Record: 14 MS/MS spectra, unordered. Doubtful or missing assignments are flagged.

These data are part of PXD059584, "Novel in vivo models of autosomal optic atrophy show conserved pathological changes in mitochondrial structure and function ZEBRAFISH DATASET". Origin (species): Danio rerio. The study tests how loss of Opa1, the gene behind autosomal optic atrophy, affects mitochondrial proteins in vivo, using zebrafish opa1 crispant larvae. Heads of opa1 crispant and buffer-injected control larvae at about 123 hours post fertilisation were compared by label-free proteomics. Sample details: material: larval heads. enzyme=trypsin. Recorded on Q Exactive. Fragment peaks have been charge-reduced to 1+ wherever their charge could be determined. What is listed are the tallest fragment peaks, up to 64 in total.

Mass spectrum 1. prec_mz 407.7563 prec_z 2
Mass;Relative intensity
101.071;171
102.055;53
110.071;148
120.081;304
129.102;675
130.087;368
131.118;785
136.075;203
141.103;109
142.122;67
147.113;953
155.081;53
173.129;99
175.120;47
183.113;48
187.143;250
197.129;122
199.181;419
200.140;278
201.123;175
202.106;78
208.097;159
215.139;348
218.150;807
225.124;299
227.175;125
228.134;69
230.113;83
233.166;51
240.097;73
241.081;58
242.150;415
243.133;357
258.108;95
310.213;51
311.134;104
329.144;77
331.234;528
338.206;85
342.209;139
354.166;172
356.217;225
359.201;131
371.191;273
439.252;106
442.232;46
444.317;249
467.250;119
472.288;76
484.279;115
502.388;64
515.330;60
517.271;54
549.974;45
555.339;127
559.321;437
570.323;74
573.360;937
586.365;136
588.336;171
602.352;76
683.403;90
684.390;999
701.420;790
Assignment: LQELLAK
Estimated probability: 0.98
Bonds covered: 6 of 6
Ions assigned:
101.071	immonium Q
102.055	immonium E
129.102	y_1-H2O
130.087	y_1-NH3
147.113	y_1
199.181	internal LL-CO
200.140	y_2-H2O
201.123	y_2-NH3
215.139	internal EL-CO
218.150	y_2
225.124	b_2-NH3
227.175	internal LL
230.113	internal QE-CO
240.097	internal QE-H2O
242.150	b_2
243.133	internal EL
258.108	internal QE
331.234	y_3
338.206	internal ELL-H2O
342.209	y_6-H2O++
354.166	b_3-NH3
356.217	internal ELL
371.191	b_3
444.317	y_4
467.250	b_4-NH3
484.279	b_4
573.360	y_5
683.403	y_6-H2O
684.390	y_6-NH3
701.420	y_6

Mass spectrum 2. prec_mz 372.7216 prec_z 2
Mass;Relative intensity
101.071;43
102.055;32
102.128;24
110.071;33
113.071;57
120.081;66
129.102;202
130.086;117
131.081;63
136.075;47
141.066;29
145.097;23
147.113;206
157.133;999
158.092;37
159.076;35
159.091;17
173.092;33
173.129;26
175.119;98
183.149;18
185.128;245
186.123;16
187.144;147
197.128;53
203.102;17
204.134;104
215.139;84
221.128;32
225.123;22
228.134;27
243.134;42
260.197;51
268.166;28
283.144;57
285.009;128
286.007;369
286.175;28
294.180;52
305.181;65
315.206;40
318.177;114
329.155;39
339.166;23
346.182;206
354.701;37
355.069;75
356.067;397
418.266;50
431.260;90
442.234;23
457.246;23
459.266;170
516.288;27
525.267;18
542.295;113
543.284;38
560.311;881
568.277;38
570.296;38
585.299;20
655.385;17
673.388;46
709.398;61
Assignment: AITIGNR
Estimated probability: 0.80
Other candidates: none of these (prob. 0.20)
Ions assigned:
157.133	a_2
158.092	y_1-NH3
175.119	y_1
185.128	b_2
187.144	internal IT-CO
197.128	internal IT-H2O
215.139	internal IT
268.166	b_3-H2O
286.175	b_3
329.155	y_3-NH3
346.182	y_3
459.266	y_4
543.284	y_5-NH3
560.311	y_5
655.385	y_6-H2O

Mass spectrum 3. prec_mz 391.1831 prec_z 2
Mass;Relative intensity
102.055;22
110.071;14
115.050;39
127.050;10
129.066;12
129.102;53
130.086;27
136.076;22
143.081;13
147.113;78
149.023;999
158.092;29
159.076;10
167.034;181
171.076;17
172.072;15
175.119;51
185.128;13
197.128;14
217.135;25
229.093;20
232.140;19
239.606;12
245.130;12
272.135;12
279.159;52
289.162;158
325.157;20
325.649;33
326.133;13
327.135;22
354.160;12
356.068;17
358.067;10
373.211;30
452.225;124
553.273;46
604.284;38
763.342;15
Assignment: GGNTYGGR
Estimated probability: 0.95
Bonds covered: 6 of 7
Ions assigned:
115.050	b_2
136.076	immonium Y
158.092	y_1-NH3
175.119	y_1
229.093	b_3
232.140	y_2
272.135	y_3-NH3
289.162	y_3
325.157	y_6-H2O++
325.649	y_6-NH3++
354.160	y_7-NH3++
452.225	y_4
553.273	y_5

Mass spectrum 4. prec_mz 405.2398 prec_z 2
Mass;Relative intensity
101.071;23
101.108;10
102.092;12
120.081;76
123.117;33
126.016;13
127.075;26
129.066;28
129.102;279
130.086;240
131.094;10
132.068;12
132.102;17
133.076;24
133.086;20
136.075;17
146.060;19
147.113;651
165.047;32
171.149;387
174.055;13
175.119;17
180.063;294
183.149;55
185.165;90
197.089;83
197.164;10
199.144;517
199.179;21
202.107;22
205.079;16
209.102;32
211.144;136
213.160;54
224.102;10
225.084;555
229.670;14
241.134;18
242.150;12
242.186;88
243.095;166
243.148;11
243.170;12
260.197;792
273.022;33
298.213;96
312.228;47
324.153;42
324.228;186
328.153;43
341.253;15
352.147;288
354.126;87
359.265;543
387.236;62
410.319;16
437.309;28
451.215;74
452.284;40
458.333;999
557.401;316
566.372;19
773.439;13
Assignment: STYVVLK
Estimated probability: 0.30
Other candidates: none of these (prob. 0.70)
Ions assigned:
101.108	immonium K
129.102	y_1-H2O
130.086	y_1-NH3
136.075	immonium Y
147.113	y_1
171.149	internal VV-CO
185.165	internal VL-CO
199.144	internal VV
213.160	internal VL
229.670	y_4++
242.186	y_2-H2O
243.170	y_2-NH3
260.197	y_2
312.228	internal VVL
324.153	a_3
341.253	y_3-H2O
352.147	b_3
359.265	y_3
451.215	b_4
458.333	y_4

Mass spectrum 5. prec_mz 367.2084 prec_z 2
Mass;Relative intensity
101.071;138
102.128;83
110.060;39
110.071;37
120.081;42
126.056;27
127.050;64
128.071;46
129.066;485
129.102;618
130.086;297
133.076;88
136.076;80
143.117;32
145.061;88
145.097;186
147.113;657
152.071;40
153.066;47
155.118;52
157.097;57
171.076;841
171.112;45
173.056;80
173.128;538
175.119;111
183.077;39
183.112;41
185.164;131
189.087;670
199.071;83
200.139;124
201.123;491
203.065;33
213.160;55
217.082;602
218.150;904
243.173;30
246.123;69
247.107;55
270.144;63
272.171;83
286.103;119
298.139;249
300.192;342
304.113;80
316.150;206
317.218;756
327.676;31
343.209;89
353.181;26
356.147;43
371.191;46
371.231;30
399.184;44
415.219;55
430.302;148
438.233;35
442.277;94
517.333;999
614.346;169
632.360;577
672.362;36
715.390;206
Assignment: TDSIVAK
Estimated probability: 0.98
Bonds covered: 6 of 6
Ions assigned:
129.102	y_1-H2O
130.086	y_1-NH3
143.117	internal VA-CO
147.113	y_1
171.112	internal VA
185.164	internal IV-CO
189.087	a_2
199.071	b_2-H2O
200.139	y_2-H2O
201.123	y_2-NH3
203.065	internal DS
213.160	internal IV
217.082	b_2
218.150	y_2
286.103	b_3-H2O
298.139	internal DSI-H2O
300.192	y_3-NH3
304.113	b_3
316.150	internal DSI
317.218	y_3
371.231	internal SIVA
399.184	b_4-H2O
415.219	internal DSIV
430.302	y_4
517.333	y_5
614.346	y_6-H2O
632.360	y_6

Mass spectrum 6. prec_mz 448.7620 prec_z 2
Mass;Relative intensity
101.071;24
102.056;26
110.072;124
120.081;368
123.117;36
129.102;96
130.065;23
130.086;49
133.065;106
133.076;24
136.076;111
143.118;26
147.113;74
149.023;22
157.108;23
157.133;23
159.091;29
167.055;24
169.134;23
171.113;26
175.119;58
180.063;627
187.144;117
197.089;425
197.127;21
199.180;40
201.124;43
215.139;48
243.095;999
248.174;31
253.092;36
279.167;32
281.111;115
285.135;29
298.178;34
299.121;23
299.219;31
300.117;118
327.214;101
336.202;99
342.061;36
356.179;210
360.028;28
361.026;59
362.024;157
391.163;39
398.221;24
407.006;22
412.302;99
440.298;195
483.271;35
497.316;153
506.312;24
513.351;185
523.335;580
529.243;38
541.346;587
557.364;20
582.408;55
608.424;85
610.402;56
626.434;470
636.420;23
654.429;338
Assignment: none found

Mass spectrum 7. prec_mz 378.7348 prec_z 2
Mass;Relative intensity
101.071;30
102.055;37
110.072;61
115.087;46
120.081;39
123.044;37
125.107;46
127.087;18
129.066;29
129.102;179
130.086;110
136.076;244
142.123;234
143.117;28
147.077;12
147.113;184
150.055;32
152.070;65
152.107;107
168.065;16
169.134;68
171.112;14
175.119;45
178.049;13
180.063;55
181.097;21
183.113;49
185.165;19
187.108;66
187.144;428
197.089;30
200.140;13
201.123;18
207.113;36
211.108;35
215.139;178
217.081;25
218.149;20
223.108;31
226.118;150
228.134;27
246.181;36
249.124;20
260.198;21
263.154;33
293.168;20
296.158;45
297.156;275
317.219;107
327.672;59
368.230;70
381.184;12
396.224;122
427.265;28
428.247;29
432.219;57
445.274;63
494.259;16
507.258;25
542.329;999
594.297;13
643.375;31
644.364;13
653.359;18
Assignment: LTPQAVK
Estimated probability: 0.95
Bonds covered: 6 of 6
Ions assigned:
101.071	immonium Q
129.102	y_1-H2O
130.086	y_1-NH3
143.117	internal AV-CO
147.113	y_1
171.112	internal AV
187.144	a_2
215.139	b_2
226.118	internal PQ
246.181	y_2
263.154	y_5-NH3++
297.156	internal PQA
317.219	y_3
396.224	internal PQAV
427.265	y_4-H2O
428.247	y_4-NH3
445.274	y_4
494.259	b_5-NH3
542.329	y_5
643.375	y_6

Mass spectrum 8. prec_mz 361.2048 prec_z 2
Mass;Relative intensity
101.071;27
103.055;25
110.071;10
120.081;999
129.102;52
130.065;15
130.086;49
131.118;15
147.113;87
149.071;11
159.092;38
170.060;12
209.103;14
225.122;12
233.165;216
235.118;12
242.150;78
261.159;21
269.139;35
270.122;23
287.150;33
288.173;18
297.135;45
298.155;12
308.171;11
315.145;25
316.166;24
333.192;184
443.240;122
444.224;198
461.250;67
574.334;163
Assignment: none found

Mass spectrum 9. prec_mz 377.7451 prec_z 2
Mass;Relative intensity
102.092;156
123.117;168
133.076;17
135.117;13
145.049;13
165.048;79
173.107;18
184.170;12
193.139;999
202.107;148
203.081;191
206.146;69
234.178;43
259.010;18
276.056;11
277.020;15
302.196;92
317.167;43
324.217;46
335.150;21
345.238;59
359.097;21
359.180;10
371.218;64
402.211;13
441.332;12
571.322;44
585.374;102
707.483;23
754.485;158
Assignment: unidentified

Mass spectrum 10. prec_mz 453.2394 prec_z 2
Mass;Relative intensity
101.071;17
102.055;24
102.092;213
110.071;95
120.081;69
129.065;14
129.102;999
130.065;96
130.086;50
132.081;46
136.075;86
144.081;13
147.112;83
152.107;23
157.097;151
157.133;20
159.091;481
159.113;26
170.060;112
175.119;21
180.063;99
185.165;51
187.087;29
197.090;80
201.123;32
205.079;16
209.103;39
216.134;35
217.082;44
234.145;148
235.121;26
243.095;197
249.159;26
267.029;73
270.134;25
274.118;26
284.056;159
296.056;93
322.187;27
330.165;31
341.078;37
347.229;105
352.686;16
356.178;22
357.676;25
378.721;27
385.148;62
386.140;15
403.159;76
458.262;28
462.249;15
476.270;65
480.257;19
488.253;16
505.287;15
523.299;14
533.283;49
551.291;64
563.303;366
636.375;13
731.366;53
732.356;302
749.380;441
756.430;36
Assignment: GVWSELSK
Estimated probability: 0.98
Bonds covered: 6 of 7
Ions assigned:
102.055	immonium E
129.102	a_2
130.086	y_1-NH3
147.112	y_1
157.097	b_2
159.091	immonium W
201.123	internal LS
216.134	y_2-H2O
217.082	internal SE
234.145	y_2
274.118	internal WS
330.165	internal SEL
347.229	y_3
385.148	internal WSE-H2O
403.159	internal WSE
458.262	y_4-H2O
476.270	y_4
563.303	y_5
731.366	y_6-H2O
732.356	y_6-NH3
749.380	y_6

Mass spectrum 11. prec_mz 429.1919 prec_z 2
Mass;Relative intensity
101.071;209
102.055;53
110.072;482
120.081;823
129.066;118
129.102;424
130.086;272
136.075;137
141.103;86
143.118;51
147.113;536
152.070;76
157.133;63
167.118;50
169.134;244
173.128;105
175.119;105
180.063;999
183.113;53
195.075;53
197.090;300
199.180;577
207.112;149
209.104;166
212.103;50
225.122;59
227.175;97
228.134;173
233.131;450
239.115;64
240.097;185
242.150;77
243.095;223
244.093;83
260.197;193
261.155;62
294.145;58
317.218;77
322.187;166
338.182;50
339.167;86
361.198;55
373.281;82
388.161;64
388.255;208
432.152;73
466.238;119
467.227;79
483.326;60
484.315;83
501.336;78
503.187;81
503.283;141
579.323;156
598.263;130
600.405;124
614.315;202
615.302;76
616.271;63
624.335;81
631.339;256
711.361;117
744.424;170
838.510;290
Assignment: unknown

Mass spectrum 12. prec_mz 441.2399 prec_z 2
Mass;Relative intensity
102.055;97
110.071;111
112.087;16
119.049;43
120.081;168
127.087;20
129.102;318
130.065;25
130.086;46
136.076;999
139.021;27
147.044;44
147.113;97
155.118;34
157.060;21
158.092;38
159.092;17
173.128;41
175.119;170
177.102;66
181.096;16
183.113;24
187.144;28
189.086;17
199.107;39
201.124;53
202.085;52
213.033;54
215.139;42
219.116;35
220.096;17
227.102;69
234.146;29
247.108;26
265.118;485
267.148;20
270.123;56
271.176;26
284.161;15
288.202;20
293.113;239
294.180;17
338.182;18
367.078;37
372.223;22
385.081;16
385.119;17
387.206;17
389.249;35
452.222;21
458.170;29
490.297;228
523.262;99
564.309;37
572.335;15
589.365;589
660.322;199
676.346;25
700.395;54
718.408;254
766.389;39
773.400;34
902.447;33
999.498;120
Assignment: YEVTTLR
Estimated probability: 0.95
Bonds covered: 6 of 6
Ions assigned:
102.055	immonium E
112.087	immonium R-NH3
136.076	immonium Y
158.092	y_1-NH3
173.128	internal VT-CO
175.119	y_1
183.113	internal VT-H2O
187.144	internal TL-CO
201.124	internal VT
215.139	internal TL
265.118	a_2
271.176	y_2-NH3
288.202	y_2
293.113	b_2
372.223	y_3-NH3
389.249	y_3
490.297	y_4
572.335	y_5-NH3
589.365	y_5
700.395	y_6-H2O
718.408	y_6

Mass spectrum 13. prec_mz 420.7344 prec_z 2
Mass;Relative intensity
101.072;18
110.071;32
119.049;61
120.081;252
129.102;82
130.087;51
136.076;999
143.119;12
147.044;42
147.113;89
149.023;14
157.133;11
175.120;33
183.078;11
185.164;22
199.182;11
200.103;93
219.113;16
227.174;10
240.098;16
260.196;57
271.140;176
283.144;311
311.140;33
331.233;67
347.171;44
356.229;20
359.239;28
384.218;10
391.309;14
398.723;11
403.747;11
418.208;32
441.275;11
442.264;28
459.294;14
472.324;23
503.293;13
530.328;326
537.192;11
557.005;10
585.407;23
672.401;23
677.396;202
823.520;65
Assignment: YFAQALK
Estimated probability: 0.95
Bonds covered: 6 of 6
Ions assigned:
101.072	immonium Q
120.081	immonium F
129.102	y_1-H2O
130.087	y_1-NH3
136.076	immonium Y
147.113	y_1
200.103	internal AQ
219.113	internal FA
260.196	y_2
271.140	internal AQA
283.144	a_2
311.140	b_2
331.233	y_3
347.171	internal FAQ
418.208	internal FAQA
442.264	y_4-NH3
459.294	y_4
530.328	y_5
677.396	y_6

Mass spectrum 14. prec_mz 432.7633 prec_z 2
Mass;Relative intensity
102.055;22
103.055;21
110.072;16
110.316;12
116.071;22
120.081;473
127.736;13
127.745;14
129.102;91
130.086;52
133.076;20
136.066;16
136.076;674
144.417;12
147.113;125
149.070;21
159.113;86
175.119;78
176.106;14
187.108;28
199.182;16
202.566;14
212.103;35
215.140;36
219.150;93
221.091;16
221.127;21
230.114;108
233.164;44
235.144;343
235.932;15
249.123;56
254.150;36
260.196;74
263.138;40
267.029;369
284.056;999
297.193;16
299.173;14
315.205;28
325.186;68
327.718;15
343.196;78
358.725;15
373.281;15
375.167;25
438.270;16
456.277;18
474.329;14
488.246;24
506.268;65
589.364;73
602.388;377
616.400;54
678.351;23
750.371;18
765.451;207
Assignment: VYGATLLK
Estimated probability: 0.90
Bonds covered: 6 of 7
Ions assigned:
129.102	y_1-H2O
130.086	y_1-NH3
136.076	immonium Y
147.113	y_1
212.103	internal GAT-H2O
230.114	internal GAT
235.144	a_2
260.196	y_2
263.138	b_2
343.196	internal GATL
373.281	y_3
474.329	y_4
602.388	y_6
765.451	y_7